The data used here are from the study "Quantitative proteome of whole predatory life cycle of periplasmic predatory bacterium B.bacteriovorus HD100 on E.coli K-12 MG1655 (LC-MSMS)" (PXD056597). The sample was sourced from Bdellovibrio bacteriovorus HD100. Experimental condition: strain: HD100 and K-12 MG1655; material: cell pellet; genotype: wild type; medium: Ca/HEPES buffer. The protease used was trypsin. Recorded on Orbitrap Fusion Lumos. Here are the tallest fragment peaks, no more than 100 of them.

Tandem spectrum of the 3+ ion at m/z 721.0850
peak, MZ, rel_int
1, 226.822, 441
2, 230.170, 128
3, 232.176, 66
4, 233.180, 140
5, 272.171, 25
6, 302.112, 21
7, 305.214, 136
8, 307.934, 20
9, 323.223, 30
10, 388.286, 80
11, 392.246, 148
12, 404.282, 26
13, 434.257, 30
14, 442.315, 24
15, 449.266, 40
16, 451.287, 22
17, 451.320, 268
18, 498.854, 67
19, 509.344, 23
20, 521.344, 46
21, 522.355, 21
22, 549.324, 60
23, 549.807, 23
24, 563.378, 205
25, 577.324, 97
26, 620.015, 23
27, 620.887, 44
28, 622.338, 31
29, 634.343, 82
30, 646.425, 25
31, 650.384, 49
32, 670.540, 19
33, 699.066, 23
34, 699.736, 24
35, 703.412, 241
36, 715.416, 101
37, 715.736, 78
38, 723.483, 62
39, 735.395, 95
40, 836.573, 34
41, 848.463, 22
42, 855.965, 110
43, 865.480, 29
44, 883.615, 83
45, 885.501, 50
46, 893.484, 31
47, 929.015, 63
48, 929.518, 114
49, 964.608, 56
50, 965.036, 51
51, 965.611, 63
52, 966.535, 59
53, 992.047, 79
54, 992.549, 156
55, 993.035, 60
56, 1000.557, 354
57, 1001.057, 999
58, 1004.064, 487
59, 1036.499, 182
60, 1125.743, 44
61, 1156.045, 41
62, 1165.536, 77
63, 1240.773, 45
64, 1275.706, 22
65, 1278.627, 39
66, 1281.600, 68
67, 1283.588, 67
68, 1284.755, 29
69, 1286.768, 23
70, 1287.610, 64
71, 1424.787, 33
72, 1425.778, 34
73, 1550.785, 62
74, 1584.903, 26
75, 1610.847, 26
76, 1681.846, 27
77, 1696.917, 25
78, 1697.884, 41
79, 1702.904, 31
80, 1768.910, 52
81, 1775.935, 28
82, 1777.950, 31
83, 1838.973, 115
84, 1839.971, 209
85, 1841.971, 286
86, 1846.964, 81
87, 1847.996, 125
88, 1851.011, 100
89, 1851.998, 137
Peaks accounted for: y1 (451.32), y2 (883.62), y2(2+) (442.32), y3(2+) (498.85), y4 (1125.74), y4(2+) (563.38), y5 (1240.77), y5(2+) (620.89), y8 (1584.90), y10(2+) (885.50), b1 (392.25), b2 (449.27), b3 (577.32), b4 (634.34), b5 (735.40), b7 (1036.50), b8 (1165.54), b9 (1278.63), b10(2+) (855.97), a3 (549.32), precursor-NH3(3+) (715.42), whole tag (305.21)
Assignment: (tmtpro)-SGQGTWDELK(tmtpro)K(tmtpro) (secure)
Modifications: a TMTpro tag on the N-terminus, a TMTpro tag on K10 and a TMTpro tag on K11
Elemental formula: C78[13C]21H160N18[15N]6O28
Calculated mass: 2160.2361 Da
Mass error: -1.3 ppm
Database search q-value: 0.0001
Protein: Uncharacterized protein (Bd3016, Q6MIX9)
Measured neutral mass: 2160.233 Da